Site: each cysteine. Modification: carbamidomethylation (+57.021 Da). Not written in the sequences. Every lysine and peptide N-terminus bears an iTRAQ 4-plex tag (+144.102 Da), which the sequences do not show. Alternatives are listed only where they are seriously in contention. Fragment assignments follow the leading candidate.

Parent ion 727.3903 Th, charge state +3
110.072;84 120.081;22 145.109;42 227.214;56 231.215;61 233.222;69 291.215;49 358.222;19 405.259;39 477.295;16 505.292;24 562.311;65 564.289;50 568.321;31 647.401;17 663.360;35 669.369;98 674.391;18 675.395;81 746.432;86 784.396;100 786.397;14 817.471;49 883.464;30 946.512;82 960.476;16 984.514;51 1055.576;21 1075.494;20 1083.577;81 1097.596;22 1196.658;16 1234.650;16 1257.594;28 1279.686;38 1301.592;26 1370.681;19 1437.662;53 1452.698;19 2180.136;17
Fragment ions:
* 291.215 = y1 +K
* 405.259 = y2 +N
* 568.321 = y3 +Y
* 669.369 = y4 +T
* 784.396 = y5 +N[+0.9840]
* 883.464 = y6 +V
* 984.514 = y7 +T
* 1097.596 = y8 +L
* 1234.650 = y9 +H
* 358.222 = b2 +VN
* 505.292 = b3 +F
* 562.311 = b4 +G
* 675.395 = b5 +L
* 746.432 = b6 +A
* 817.471 = b7 +A
* 946.512 = b8 +E
* 1083.577 = b9 +H
* 1196.658 = b10 +L
* 1279.686 = b11-H2O
* 477.295 = a3
* 647.401 = a5
* 1055.576 = a9
* 110.072 = imm(H)
* 120.081 = imm(F)
* 145.109 = tag ion
Peptide: VNFGLAAEHLTVN[+0.9840]TYNK (firm, 99%)
Modified residues: deamidation on N13
Elemental formula: C93[13C]6H154N24[15N]2O29
Monoisotopic mass: 2179.1517 Da
Explained intensity: 70%
Bond coverage: 15 of 16
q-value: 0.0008
Neutral mass: 2179.149 Da

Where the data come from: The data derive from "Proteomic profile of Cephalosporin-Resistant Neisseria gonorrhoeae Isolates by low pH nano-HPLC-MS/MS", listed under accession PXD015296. The sample originates from Neisseria gonorrhoeae. Recorded for this sample: material: cells; medium: GC agar; time: 20 h growth; extract: whole-cell lysate, tryptic peptides; itraq channels: reference strain ATCC 49226 (114) and three cephalosporin-resistant clinical isolates (115, 116, 117). The protease used was trypsin. Instrument used: Q Exactive.